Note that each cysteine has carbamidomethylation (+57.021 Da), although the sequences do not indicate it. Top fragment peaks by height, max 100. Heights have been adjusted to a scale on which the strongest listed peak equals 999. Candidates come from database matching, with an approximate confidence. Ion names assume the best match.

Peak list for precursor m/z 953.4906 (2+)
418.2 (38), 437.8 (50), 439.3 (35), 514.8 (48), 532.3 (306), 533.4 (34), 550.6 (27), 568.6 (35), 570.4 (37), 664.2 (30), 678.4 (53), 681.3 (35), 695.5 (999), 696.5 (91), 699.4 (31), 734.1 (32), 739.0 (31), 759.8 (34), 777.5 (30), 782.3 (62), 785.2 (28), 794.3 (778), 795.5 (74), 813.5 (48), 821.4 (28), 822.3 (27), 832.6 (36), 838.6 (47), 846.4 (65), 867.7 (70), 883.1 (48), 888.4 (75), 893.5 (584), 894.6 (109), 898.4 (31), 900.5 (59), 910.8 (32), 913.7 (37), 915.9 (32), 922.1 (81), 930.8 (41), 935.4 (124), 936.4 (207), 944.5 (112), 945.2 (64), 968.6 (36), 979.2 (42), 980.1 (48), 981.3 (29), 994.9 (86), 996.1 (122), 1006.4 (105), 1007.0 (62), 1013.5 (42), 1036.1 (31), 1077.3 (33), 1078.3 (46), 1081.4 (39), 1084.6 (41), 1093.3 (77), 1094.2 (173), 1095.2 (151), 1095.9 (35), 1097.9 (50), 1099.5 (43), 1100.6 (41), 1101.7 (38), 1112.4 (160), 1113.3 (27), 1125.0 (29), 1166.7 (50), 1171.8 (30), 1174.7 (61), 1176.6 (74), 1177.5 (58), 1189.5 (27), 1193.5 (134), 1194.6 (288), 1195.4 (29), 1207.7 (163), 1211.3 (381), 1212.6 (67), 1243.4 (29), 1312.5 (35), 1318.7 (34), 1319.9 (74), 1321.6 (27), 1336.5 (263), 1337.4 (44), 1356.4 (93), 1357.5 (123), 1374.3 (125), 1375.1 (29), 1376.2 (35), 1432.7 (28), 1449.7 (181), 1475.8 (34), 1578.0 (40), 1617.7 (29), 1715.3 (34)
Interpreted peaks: 418.2 is y3, 532.3 is y4, 695.5 is y5, 794.3 is y6, 893.5 is y7, 1006.4 is y8, 1207.7 is y10, 1336.5 is y11, 1449.7 is y12, 570.4 is b6, 699.4 is b7, 813.5 is b8, 900.5 is b9, 1013.5 is b10, 1112.4 is b11, 1211.3 is b12, 1617.7 is b15, 1189.5 is y10-H2O, 1432.7 is y12-NH3, 681.3 is b7-H2O, 1193.5 is b12-H2O, 1194.6 is b12-NH3, 1357.5 is b13-NH3, 944.5 is parent-H2O^2, 533.4 is y4 13C, 696.5 is y5 13C, 894.6 is y7 13C, 1113.3 is b11 13C, 1195.4 is b12-NH3 13C, 1337.4 is y11 13C
Sequence: ITNGALENSIVVYNENR (confident, 99%)
Mass error: +3.9 ppm
Explained intensity: 58%
Bond coverage: 11 of 16
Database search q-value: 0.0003
Protein: R-phenyllactate dehydratase beta subunit (fldC, A0A136WEH2)
Position in protein: 156-172
Species: Anaerotignum neopropionicum
Neutral mass: 1904.967 Da
Residues the ladder does not order: I1-A5, N16-R17

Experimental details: Organisms in this study: Acetobacterium wieringae and Anaerotignum neopropionicum DSM 3847. Cell pellets lysed in SDS buffer with sonication; 60 µg protein run shortly on SDS-PAGE, lane cut into four slices, reduced, alkylated, in-gel trypsin digested, C18 cleanup; nanoLC C18 reversed phase, LTQ-Orbitrap XL positive mode, data-dependent CID MS/MS, label-free quantitation. Protease used: trypsin. Frag. method: CID. Fragment masses are of low resolution, good to about 0.5 m/z.